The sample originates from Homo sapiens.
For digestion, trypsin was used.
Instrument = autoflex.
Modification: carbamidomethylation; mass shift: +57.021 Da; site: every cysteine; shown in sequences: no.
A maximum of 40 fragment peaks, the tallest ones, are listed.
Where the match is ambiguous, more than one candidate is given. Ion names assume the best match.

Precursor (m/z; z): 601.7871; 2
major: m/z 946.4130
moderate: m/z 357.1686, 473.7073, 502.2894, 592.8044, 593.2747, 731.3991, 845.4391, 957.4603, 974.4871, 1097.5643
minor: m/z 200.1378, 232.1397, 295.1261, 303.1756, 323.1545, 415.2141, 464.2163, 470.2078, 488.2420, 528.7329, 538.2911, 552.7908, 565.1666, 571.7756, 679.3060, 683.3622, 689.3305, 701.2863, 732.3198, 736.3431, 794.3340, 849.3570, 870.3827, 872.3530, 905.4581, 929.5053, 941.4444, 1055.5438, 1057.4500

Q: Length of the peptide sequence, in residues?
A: Its length is 10 residues.

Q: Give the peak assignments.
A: y2 +GR 232.1397, y3 +A 303.1756, y6 +EAW 689.3305, y7 +C 849.3570, y8 +P 946.4130, y8++ 473.7073, y9-NH3 1057.4500, y9-H2O++ 528.7329, precursor-NH3++ 593.2747

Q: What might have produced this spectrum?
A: KQPCEAWAGR (0.99)

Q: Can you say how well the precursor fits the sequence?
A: m/z calculated: 601.7904. Resulting error: -5.5 ppm.

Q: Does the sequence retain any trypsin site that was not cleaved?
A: The peptide has 1, after K1.